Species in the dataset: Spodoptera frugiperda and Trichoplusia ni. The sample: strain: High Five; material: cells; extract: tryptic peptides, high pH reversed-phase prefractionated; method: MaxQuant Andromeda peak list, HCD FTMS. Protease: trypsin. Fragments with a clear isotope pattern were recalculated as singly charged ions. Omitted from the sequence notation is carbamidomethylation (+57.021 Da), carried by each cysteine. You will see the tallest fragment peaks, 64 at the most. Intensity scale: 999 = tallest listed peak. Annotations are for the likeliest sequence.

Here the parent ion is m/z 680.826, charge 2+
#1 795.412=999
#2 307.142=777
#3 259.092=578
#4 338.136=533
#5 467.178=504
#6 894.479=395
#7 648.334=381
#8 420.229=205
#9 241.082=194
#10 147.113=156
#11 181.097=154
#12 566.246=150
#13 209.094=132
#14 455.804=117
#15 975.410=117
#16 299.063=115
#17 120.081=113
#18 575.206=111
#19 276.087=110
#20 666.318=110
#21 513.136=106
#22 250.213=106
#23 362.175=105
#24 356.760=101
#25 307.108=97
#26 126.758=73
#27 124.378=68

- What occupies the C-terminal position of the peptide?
  That is lysine (K).

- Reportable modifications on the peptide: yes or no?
  Yes, the peptide has cyclisation to pyroglutamate on the N-terminus.

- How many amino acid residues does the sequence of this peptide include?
  It contains 11 residues.

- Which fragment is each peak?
  147.11 = y1 +K, 307.14 = y2 +C, 420.23 = y3 +I, 648.33 = y5 +DI, 795.41 = y6 +F, 894.48 = y7 +V, 209.09 = b2 +[-17.0265]-QP, 338.14 = b3 +E, 467.18 = b4 +E, 566.25 = b5 +V, 181.10 = a2, 241.08 = EE-H2O internal, 259.09 = EE internal, 362.18 = VFD internal, 120.08 = imm F

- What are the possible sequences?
  [-17.0265]-QPEEVFDIICK (0.99)

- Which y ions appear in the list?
  y1, y2, y3, y5, y6 and y7.

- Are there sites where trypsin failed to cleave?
  None were missed.

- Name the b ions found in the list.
  b2, b3, b4 and b5.

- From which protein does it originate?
  non-specific serine/threonine protein kinase (LOC118277583, A0A9R0DGG8, Spodoptera frugiperda), residues 58 to 68; number of other genes with the same peptide: 1.